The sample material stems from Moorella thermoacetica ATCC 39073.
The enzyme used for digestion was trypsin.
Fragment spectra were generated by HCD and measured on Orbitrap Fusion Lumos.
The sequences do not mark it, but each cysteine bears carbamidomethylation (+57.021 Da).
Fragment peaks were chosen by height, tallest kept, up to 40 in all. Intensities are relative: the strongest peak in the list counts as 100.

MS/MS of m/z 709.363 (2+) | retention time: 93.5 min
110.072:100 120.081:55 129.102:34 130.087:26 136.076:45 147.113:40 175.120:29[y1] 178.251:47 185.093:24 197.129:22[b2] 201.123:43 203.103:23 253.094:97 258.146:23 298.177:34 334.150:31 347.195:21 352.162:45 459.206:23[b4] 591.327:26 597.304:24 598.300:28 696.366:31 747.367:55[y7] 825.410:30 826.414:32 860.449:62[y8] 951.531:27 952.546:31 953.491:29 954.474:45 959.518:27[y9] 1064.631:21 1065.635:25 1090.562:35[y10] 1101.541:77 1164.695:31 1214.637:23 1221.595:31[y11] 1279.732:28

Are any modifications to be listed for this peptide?
No modification to report.

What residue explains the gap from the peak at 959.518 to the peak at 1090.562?
The observed gap, 131.044, agrees with the residue mass of methionine (M), 131.040.

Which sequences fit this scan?
#1 VPMMVLGMGVPMR - very strong, 99%